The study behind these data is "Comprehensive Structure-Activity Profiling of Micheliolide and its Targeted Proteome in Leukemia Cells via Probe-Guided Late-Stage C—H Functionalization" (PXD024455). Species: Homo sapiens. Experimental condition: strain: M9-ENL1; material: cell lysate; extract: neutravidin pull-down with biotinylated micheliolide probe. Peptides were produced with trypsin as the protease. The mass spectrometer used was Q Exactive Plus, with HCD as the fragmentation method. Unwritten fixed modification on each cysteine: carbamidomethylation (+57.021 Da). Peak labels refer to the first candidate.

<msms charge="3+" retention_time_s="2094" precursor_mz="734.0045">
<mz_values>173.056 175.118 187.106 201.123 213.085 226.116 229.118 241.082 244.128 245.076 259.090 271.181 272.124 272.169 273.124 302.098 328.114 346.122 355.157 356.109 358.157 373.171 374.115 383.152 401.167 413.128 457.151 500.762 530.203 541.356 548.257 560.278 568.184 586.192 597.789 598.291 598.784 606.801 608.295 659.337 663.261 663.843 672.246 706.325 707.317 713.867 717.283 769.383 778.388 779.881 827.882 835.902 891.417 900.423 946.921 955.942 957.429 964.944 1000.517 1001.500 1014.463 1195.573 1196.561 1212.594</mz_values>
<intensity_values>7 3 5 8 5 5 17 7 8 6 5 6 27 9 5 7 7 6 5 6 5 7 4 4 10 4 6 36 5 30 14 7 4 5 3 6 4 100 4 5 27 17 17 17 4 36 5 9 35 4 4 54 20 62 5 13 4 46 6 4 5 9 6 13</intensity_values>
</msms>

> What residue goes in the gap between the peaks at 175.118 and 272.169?
The gap amounts to 97.051; the matching residue is proline (P) at residue mass 97.053.

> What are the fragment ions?
m/z 173.056: b2
m/z 175.118: y1
m/z 201.123: VE-28 internal
m/z 213.085: PD internal
m/z 229.118: VE internal
m/z 244.128: a3
m/z 245.076: ED internal
m/z 271.181: y4^2
m/z 272.124: b3
m/z 272.169: y2
m/z 328.114: DET-18 internal
m/z 346.122: DET internal
m/z 373.171: a4
m/z 383.152: b4-18
m/z 401.167: b4
m/z 500.762: y8^2
m/z 541.356: y4
m/z 598.291: y10-17^2
m/z 606.801: y10^2
m/z 672.246: PDSEQD internal
m/z 713.867: y12^2
m/z 769.383: y13-18^2
m/z 778.388: y13^2
m/z 835.902: y14^2
m/z 891.417: y15-18^2
m/z 900.423: y15^2
m/z 955.942: y16-18^2
m/z 964.944: y16^2
m/z 1000.517: y8
m/z 1195.573: y10-17
m/z 1212.594: y10

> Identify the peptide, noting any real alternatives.
GDVEEDETIPDSEQDIRPR
Conf.: almost certain, 99%

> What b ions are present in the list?
b2, b3 and b4.

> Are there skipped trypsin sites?
There are none.

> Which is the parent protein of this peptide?
Transportin-1 (TNPO1, Q92973), residues 328 to 346.

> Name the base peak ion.
The ion y10^2 accounts for m/z 606.801: the last 10 residues (PDSEQDIRPR), charge 2+.